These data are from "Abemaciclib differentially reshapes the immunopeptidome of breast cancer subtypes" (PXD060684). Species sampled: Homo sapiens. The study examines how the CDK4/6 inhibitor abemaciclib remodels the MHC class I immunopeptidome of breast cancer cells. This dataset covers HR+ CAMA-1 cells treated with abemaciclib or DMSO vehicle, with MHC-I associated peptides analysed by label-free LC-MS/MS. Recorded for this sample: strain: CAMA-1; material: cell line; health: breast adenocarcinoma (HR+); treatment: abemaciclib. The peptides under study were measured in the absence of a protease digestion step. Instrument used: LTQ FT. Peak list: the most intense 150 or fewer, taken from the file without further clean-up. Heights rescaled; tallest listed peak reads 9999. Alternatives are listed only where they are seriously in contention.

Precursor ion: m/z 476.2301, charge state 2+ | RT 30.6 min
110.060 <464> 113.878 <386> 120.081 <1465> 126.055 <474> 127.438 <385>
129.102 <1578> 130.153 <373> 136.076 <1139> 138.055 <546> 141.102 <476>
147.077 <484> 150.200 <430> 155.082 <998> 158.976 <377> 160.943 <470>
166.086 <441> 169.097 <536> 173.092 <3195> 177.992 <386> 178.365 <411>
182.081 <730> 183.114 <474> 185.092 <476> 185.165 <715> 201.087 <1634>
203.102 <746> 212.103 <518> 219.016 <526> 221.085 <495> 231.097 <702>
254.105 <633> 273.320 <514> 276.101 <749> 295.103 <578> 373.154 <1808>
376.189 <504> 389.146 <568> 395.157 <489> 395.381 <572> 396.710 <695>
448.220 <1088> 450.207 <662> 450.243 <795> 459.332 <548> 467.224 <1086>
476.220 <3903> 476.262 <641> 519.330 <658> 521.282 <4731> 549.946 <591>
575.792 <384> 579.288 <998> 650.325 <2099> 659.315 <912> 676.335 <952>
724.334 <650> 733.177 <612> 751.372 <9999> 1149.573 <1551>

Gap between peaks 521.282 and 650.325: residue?
The difference is 129.043, which corresponds to glutamate (E), residue mass 129.043.

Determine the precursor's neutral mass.
950.446 Da, found by subtracting 1.00728 from the m/z and multiplying the difference by 2.

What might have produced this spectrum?
1. AETEARFGA	firm

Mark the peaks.
120.081  imm. F
147.077  y2
173.092  a2
201.087  b2
203.102  internal ET-CO
231.097  internal ET
376.189  y7^2
450.243  y4
467.224  precursor-H2O^2
521.282  y5
650.325  y6
751.372  y7

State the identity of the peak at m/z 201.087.
m/z 201.087 is b2: the first 2 residues (AE), charge 1+.

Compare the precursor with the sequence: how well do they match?
Computed m/z 476.2302, giving -0.1 ppm error.

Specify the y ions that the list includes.
y2, y4, y5, y6 and y7.

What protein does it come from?
Keratin, type I cytoskeletal 19 (KRT19, P08727), residues 325 to 333.